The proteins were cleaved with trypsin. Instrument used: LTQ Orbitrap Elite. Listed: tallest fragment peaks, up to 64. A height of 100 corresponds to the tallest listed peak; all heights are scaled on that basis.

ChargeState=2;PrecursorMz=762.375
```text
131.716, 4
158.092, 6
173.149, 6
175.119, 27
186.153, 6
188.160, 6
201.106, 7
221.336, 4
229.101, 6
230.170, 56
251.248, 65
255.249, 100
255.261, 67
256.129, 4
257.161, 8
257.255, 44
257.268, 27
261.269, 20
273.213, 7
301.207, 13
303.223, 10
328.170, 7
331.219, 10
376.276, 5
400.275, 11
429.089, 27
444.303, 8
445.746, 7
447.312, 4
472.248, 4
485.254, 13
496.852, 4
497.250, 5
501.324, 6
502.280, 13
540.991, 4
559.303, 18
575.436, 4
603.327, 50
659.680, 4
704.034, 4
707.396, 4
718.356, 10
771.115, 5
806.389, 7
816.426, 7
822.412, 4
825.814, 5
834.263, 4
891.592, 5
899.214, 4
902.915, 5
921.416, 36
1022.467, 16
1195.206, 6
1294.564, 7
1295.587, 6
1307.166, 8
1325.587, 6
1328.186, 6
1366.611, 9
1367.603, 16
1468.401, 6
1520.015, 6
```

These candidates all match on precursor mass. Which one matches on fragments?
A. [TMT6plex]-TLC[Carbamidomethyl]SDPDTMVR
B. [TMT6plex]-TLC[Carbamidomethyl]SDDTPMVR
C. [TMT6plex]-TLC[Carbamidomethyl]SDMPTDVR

B, i.e. [TMT6plex]-TLC[Carbamidomethyl]SDDTPMVR.

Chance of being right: 99%
Peaks accounted for: 175.119 -> y1 | 502.280 -> y4 | 603.327 -> y5 | 718.356 -> y6 | 331.219 -> b1 | 444.303 -> b2 | 806.389 -> b5 | 921.416 -> b6 | 1022.467 -> b7 | 158.092 -> y1-NH3 | 257.161 -> y2-NH3 | 485.254 -> y4-NH3 | 303.223 -> a1 | 328.170 -> internal PMV | 230.170 -> tag ion